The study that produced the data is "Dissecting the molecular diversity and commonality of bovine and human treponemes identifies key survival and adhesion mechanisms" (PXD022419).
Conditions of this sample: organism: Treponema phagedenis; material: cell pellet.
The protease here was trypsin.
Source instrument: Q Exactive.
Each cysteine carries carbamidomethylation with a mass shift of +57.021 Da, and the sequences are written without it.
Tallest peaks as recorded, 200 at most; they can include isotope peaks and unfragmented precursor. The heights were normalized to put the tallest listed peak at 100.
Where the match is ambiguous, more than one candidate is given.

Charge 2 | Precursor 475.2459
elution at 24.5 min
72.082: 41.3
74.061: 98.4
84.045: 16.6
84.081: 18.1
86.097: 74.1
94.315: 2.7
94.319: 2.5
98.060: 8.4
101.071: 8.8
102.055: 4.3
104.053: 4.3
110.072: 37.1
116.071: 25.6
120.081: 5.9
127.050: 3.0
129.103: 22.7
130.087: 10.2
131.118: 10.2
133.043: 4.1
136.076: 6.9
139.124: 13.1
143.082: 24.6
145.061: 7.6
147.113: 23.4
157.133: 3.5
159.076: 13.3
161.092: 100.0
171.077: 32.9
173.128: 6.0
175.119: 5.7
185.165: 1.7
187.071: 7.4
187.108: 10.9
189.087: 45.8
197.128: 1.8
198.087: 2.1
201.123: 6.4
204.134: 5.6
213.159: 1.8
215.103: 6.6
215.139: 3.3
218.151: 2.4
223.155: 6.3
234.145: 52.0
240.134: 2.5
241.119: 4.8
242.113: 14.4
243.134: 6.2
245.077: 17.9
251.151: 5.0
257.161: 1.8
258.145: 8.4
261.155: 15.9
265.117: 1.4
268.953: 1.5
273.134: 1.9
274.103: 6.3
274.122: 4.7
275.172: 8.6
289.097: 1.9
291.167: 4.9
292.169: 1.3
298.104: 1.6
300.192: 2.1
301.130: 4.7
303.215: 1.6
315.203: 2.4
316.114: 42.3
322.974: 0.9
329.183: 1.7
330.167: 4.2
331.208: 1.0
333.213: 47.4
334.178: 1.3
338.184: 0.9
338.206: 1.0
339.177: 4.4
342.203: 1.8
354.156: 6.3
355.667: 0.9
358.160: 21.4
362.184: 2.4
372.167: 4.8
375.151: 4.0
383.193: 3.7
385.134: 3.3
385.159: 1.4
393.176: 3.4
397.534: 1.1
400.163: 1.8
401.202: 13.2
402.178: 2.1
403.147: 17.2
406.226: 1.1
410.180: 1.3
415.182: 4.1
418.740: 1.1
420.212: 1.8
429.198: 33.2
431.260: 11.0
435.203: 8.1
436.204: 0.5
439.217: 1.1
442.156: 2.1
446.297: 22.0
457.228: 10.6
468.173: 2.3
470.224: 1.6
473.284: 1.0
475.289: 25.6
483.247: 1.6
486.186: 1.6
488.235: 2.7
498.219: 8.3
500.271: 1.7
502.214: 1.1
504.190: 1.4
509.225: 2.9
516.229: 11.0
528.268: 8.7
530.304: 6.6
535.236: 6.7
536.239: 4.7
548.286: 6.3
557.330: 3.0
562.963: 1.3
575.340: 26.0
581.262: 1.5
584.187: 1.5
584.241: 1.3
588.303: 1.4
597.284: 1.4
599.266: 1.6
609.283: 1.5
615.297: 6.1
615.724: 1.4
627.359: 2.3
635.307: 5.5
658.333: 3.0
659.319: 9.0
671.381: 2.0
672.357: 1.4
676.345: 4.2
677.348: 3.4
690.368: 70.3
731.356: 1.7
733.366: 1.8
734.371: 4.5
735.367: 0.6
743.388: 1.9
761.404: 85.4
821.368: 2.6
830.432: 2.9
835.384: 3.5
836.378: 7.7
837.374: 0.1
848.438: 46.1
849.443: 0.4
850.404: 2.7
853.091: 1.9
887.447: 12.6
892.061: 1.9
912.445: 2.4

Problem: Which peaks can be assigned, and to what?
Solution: imm V at 72.082, a1 at 74.061, imm E-H2O at 84.045, imm K-NH3 at 84.081, imm L/I at 86.097, imm E at 102.055, y1-H2O at 129.103, y1-NH3 at 130.087, y1 at 147.113, int. SA at 159.076, a2 at 161.092, b2-H2O at 171.077, int. IV-CO at 185.165, int. AD at 187.071, int. VS at 187.108, b2 at 189.087, int. IV at 213.159, y4-NH3++ at 215.139, y2 at 234.145, b3-H2O at 242.113, int. EI at 243.134, int. DE at 245.077, int. SAD at 274.103, int. ADE-H2O at 298.104, int. IVS at 300.192, y3-H2O at 315.203, int. ADE at 316.114, y3 at 333.213, int. EIV at 342.203, int. DEI at 358.160, b4 at 375.151, int. SADE at 403.147, int. ADEI at 429.198, y4 at 446.297, int. DEIV at 457.228, b5-H2O at 486.186, b5 at 504.190, y5-H2O at 557.330, y5 at 575.340, b6-H2O at 599.266, y6-H2O at 672.357, y6 at 690.368, y7-H2O at 743.388, y7 at 761.404, y8-H2O at 830.432, y8 at 848.438, y8 iso1 at 849.443

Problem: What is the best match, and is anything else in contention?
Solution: {"TSADEIVSK": "99%"}

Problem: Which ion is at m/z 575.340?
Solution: It is y5 at m/z 575.340: the last 5 residues (EIVSK), charge 1+.

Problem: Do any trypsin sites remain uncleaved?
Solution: It has none.